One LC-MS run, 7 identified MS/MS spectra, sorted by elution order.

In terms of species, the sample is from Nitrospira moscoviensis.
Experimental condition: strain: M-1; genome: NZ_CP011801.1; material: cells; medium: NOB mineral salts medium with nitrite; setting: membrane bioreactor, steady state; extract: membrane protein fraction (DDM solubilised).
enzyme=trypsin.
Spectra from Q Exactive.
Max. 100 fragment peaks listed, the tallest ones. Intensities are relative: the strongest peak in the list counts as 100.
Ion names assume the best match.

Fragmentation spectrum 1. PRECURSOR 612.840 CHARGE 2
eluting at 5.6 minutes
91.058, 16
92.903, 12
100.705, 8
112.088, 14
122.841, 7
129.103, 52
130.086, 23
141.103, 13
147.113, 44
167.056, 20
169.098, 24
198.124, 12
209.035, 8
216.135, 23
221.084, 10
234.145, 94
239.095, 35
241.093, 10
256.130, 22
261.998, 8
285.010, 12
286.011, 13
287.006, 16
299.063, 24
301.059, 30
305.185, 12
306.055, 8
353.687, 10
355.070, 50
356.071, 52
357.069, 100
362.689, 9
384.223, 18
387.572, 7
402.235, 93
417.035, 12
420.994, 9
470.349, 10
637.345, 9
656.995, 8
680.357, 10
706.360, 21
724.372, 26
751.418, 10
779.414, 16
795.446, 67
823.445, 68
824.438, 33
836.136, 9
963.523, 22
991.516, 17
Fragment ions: 147.113 (y1), 234.145 (y2), 305.185 (y3), 402.235 (y4), 724.372 (b6), 362.689 (b6²⁺), 823.445 (b7), 991.516 (b9), 129.103 (y1-H2O), 130.086 (y1-NH3), 216.135 (y2-H2O), 384.223 (y4-H2O), 706.360 (b6-H2O), 353.687 (b6-H2O²⁺), 795.446 (a7), 256.130 (int. PAS), 112.088 (imm. R-NH3)
Interpretation: RHETVTVPASK
ID confidence: 0.99
Bonds covered: 5 of 10

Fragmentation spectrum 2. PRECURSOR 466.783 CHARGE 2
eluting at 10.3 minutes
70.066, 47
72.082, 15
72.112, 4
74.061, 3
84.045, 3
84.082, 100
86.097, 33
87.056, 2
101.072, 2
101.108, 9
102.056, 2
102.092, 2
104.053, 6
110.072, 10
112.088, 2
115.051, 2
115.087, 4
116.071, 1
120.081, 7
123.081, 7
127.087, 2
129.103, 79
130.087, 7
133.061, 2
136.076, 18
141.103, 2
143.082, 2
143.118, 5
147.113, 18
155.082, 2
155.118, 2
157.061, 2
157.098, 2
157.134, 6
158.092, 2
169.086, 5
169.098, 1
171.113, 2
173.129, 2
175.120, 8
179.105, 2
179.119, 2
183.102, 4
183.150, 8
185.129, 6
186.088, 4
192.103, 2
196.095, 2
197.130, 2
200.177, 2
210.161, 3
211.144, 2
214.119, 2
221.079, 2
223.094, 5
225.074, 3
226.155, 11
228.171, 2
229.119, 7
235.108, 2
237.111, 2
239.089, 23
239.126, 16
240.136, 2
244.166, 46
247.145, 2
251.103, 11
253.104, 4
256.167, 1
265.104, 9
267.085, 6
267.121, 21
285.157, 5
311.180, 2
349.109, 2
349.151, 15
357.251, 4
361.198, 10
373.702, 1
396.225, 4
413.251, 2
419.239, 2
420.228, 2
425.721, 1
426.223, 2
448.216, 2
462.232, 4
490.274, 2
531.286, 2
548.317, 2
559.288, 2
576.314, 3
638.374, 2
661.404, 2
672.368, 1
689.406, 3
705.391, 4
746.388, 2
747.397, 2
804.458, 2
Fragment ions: 147.113 (y1), 244.166 (y2), 357.251 (y3), 705.391 (y6), 804.458 (y7), 228.171 (b2), 413.251 (b4), 576.314 (b5), 689.406 (b6), 129.103 (y1-H2O), 130.087 (y1-NH3), 226.155 (y2-H2O), 210.161 (b2-H2O), 211.144 (b2-NH3), 396.225 (b4-NH3), 559.288 (b5-NH3), 672.368 (b6-NH3), 101.108 (a1), 200.177 (a2), 548.317 (a5), 661.404 (a6), 285.157 (int. VNA), 349.151 (int. NAY), 448.216 (int. VNAY), 462.232 (int. NAYL), 70.066 (imm. P), 72.082 (imm. V), 84.082 (imm. K-NH3), 86.097 (imm. L/I), 87.056 (imm. N), 136.076 (imm. Y)
Interpretation: KVNAYLPK
ID confidence: 0.99
Bonds covered: 6 of 7

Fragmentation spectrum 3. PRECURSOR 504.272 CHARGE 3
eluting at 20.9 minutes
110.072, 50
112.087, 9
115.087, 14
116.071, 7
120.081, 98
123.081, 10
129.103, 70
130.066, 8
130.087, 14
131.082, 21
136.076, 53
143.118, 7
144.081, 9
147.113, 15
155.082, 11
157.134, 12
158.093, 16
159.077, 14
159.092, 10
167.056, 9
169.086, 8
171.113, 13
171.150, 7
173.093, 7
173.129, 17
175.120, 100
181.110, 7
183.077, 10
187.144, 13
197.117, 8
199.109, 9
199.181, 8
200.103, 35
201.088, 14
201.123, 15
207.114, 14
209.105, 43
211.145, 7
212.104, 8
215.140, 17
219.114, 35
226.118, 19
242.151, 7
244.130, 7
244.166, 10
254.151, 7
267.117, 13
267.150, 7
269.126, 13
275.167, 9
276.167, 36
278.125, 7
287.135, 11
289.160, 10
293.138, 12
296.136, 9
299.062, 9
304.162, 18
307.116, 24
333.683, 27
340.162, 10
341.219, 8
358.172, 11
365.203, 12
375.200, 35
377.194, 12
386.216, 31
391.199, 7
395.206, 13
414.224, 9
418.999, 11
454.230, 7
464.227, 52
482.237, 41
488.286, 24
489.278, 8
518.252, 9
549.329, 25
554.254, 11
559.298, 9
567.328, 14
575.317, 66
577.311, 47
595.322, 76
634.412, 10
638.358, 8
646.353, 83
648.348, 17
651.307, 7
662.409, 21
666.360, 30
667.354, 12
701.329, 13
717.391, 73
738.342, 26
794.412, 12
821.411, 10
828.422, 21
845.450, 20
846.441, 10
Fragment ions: 175.120 (y1), 304.162 (y2), 375.200 (y3), 488.286 (y4), 575.317 (y5), 646.353 (y6), 717.391 (y7), 845.450 (y8), 209.105 (b2), 296.136 (b3), 395.206 (b4), 482.237 (b5), 595.322 (b6), 666.360 (b7), 333.683 (b7²⁺), 794.412 (b8), 158.093 (y1-NH3), 287.135 (y2-NH3), 358.172 (y3-NH3), 828.422 (y8-NH3), 414.224 (y8-H2O²⁺), 278.125 (b3-H2O), 377.194 (b4-H2O), 464.227 (b5-H2O), 577.311 (b6-H2O), 289.160 (b6-H2O²⁺), 648.348 (b7-H2O), 181.110 (a2), 567.328 (a6), 131.082 (int. AS-CO), 159.077 (int. AS), 173.093 (int. AE-CO), 173.129 (int. SL-CO), 183.077 (int. AE-H2O), 200.103 (int. AQ), 201.088 (int. AE), 201.123 (int. SL), 110.072 (imm. H), 112.087 (imm. R-NH3)
Interpretation: HASVSLAQAASLAER
ID confidence: 0.99
Bonds covered: 13 of 14

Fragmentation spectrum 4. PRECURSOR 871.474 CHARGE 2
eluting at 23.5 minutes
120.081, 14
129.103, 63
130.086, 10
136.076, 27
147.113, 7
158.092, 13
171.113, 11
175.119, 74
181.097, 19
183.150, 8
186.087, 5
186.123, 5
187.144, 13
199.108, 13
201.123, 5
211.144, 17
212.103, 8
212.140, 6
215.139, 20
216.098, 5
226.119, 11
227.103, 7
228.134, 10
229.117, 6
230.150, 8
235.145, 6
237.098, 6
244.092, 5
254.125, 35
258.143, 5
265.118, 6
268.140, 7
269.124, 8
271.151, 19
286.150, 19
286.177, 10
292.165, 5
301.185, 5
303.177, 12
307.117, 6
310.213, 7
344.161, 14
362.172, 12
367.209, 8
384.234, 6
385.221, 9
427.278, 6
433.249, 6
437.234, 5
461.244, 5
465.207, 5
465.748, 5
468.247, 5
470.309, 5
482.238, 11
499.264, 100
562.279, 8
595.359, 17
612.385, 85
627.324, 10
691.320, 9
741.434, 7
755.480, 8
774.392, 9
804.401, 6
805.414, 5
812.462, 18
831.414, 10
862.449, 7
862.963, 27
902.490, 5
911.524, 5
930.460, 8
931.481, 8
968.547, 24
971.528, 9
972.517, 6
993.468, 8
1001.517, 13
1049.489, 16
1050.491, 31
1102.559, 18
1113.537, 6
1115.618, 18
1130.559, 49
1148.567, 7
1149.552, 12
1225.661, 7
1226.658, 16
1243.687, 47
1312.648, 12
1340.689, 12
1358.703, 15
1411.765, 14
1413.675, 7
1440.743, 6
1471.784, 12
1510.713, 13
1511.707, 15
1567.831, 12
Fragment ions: 175.119 (y1), 303.177 (y2), 612.385 (y5), 741.434 (y6), 812.462 (y7), 911.524 (y8), 968.547 (y9), 1115.618 (y10), 1243.687 (y11), 1358.703 (y12), 1471.784 (y13), 271.151 (b2), 384.234 (b3), 499.264 (b4), 627.324 (b5), 774.392 (b6), 831.414 (b7), 465.748 (b8²⁺), 1001.517 (b9), 1130.559 (b10), 1340.689 (b12), 1567.831 (b14), 158.092 (y1-NH3), 286.150 (y2-NH3), 385.221 (y3-NH3), 595.359 (y5-NH3), 1225.661 (y11-H2O), 1226.658 (y11-NH3), 254.125 (b2-NH3), 367.209 (b3-NH3), 482.238 (b4-NH3), 1113.537 (b10-NH3), 1102.559 (a10), 862.449 (precursor-H2O²⁺), 862.963 (precursor-NH3²⁺), 171.113 (int. VA), 183.150 (int. PL-CO), 199.108 (int. EP-CO), 201.123 (int. ID-CO), 211.144 (int. PL), 216.098 (int. DQ-CO), 227.103 (int. EP), 228.134 (int. VQ), 229.117 (int. ID), 244.092 (int. DQ), 310.213 (int. PLV), 120.081 (imm. F)
Interpretation: NRIDQFGVAEPLVQR
ID confidence: 0.99
Bonds covered: 12 of 14

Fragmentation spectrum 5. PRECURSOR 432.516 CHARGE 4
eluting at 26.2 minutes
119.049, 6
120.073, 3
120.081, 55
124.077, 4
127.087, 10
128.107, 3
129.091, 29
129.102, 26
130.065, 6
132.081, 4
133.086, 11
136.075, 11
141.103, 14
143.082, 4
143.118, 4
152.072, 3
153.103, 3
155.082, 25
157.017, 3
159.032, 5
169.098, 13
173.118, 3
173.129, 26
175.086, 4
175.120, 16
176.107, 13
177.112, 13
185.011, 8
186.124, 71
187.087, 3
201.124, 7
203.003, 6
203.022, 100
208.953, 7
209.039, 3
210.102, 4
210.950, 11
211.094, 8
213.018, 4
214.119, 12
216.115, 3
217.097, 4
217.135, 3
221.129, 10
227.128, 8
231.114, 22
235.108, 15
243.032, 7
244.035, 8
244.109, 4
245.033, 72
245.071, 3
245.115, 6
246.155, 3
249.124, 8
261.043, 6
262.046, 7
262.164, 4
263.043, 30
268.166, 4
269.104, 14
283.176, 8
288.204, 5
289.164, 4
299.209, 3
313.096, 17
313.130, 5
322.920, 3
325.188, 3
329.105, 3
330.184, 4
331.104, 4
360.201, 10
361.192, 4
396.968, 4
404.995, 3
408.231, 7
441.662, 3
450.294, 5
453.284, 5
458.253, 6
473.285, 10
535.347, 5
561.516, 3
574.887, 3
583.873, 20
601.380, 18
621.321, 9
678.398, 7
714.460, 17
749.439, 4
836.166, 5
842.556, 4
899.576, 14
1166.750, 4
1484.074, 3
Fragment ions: 175.120 (y1), 289.164 (y2), 360.201 (y3), 473.285 (y4), 601.380 (y5), 714.460 (y6), 842.556 (y7), 899.576 (y8), 450.294 (y8²⁺), 535.347 (y10²⁺), 1166.750 (y11), 583.873 (y11²⁺), 214.119 (b2), 361.192 (b3), 186.124 (a2), 268.166 (int. PGI), 299.209 (int. IGK), 325.188 (int. PGIG), 453.284 (int. PGIGK), 120.081 (imm. F)
Interpretation: NVFTVPGIGKLKLANR
ID confidence: 0.99
Bonds covered: 12 of 15

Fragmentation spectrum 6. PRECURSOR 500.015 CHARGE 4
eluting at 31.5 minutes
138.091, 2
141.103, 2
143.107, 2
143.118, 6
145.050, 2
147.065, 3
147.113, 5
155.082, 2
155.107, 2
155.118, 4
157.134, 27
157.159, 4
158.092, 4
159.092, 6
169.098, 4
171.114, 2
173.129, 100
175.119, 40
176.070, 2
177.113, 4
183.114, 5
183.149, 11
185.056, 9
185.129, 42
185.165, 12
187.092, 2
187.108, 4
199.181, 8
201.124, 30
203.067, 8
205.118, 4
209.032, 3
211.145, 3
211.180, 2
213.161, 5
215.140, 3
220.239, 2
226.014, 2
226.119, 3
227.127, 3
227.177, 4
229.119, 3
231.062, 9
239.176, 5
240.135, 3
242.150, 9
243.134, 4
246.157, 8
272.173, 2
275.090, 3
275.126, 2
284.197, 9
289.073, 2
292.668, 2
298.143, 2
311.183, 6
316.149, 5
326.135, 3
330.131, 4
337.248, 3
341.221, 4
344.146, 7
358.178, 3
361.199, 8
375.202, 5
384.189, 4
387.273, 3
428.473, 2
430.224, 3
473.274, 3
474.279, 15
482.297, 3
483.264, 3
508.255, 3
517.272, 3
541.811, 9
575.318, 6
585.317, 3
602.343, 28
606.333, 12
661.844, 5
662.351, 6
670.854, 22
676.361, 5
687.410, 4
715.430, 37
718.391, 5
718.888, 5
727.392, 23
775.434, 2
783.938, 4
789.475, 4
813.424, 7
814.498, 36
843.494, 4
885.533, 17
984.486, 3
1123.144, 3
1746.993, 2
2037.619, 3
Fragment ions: 175.119 (y1), 375.202 (y3), 575.318 (y5), 676.361 (y6), 813.424 (y7), 541.811 (y9²⁺), 606.333 (y10²⁺), 670.854 (y11²⁺), 727.392 (y12²⁺), 783.938 (y13²⁺), 201.124 (b2), 316.149 (b3), 158.092 (y1-NH3), 358.178 (y3-NH3), 661.844 (y11-H2O²⁺), 718.391 (y12-H2O²⁺), 718.888 (y12-NH3²⁺), 775.434 (y13-NH3²⁺), 183.114 (b2-H2O), 298.143 (b3-H2O), 173.129 (a2), 330.131 (int. VDD), 344.146 (int. DDI), 662.351 (y11-H2O²⁺ iso1)
Interpretation: TVDDIIEELRHTTVAER
ID confidence: 0.99
Bonds covered: 12 of 16

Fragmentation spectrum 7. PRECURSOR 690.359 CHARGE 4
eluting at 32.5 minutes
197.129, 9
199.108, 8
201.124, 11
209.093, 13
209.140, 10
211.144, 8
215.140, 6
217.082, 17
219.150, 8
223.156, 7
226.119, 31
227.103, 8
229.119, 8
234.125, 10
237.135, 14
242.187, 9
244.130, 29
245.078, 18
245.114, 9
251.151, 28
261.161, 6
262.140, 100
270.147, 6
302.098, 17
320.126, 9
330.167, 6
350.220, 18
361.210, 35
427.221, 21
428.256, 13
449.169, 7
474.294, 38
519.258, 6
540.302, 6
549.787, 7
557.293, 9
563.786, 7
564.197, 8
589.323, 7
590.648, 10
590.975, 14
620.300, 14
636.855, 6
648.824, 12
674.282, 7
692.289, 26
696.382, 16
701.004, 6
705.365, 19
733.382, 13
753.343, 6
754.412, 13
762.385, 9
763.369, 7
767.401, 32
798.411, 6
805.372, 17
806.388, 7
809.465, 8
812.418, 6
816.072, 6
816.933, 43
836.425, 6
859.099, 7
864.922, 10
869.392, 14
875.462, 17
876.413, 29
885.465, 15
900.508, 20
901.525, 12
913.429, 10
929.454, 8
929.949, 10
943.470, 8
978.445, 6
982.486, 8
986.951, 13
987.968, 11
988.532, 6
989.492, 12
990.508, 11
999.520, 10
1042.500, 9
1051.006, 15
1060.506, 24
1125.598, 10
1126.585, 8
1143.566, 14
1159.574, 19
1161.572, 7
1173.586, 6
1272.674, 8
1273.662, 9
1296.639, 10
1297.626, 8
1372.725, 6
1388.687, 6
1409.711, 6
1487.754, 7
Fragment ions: 262.140 (y2), 361.210 (y3), 474.294 (y4), 589.323 (y5), 900.508 (y8), 767.401 (y13²⁺), 816.933 (y14²⁺), 885.465 (y15²⁺), 590.648 (y15³⁺), 999.520 (y17²⁺), 816.072 (y21³⁺), 428.256 (b4), 557.293 (b5), 876.413 (b8), 989.492 (b9), 563.786 (b10²⁺), 929.949 (b16²⁺), 620.300 (b16³⁺), 762.385 (b20³⁺), 244.130 (y2-H2O), 245.114 (y2-NH3), 549.787 (y10-NH3²⁺), 990.508 (y17-H2O²⁺), 270.147 (b5-H2O²⁺), 302.098 (int. DEG), 320.126 (int. GFD), 330.167 (int. LTD), 350.220 (int. IHV), 427.221 (int. PLTD), 449.169 (int. DEGF), 540.302 (int. PLTDI)
Interpretation: ALKDEGFDIHVFDRNTPLTDIVDK
ID confidence: 0.99
Bonds covered: 13 of 23